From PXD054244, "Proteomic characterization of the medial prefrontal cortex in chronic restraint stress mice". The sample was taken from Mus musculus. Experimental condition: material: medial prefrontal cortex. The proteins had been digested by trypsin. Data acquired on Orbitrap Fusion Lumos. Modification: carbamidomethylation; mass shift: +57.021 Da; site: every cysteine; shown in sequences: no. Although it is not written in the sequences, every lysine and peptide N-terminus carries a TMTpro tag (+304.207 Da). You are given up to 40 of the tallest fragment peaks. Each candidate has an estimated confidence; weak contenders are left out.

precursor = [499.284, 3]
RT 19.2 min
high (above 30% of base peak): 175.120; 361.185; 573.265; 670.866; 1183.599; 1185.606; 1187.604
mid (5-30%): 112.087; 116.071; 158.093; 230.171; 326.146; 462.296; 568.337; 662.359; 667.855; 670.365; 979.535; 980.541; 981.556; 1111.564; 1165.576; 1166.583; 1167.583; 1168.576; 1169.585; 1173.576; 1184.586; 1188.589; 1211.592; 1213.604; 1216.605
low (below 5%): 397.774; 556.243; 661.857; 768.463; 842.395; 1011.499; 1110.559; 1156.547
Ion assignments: 175.120 y_1 +R | 361.185 y_3 +GE | 573.265 y_5 +PD | 397.774 b_2 2+ +GK | 462.296 b_3 2+ +E | 568.337 b_5 2+ +PD | 158.093 y_1-NH3 | 556.243 y_5-NH3 | 112.087 imm. R-NH3
ID: GKEPDGER
Reliability: 0.95
Not ruled out: none in contention
Explained intensity: 36%
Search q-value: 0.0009
Protein: CB1 cannabinoid receptor-interacting protein 1 (Cnrip1, Q5M8N0)
Position in protein: 75-82
Measured neutral mass: 1494.830 Da
Residues the ladder does not order: G1-K2, P4-D5, G6-E7